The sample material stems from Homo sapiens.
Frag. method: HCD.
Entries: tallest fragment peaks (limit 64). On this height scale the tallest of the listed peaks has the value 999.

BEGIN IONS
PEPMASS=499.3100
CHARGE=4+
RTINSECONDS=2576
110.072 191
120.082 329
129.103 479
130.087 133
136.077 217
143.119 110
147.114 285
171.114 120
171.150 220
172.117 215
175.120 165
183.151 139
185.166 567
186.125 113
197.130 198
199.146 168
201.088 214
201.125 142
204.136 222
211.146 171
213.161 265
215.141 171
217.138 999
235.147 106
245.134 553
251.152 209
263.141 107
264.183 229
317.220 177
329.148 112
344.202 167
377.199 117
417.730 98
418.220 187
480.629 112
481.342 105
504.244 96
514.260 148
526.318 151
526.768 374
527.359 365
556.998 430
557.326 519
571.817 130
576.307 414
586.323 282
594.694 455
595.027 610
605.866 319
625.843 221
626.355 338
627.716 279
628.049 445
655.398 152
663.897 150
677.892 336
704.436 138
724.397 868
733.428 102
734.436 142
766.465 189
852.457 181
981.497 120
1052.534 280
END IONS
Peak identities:
y1: 147.11
y2: 204.14
y3: 317.22
y5: 527.36
y5^2: 264.18
y13^2: 766.47
y14^3: 557.00
y15^3: 594.69
y16^3: 627.72
b2: 213.16
b11^2: 677.89
b12^2: 734.44
y1-H2O: 129.10
y1-NH3: 130.09
y2-H2O: 186.13
a2: 185.17
imm(H): 110.07
y15^3 isotope: 595.03
y16^3 isotope: 628.05
Top candidate: IVIHLKNNREHLPLIGK
ID confidence: 99%
Mods: none; Theoretical neutral mass: 1993.1949 Da; Explained intensity: 36%; Bond coverage: 9 of 16; Neutral mass: 1993.211 Da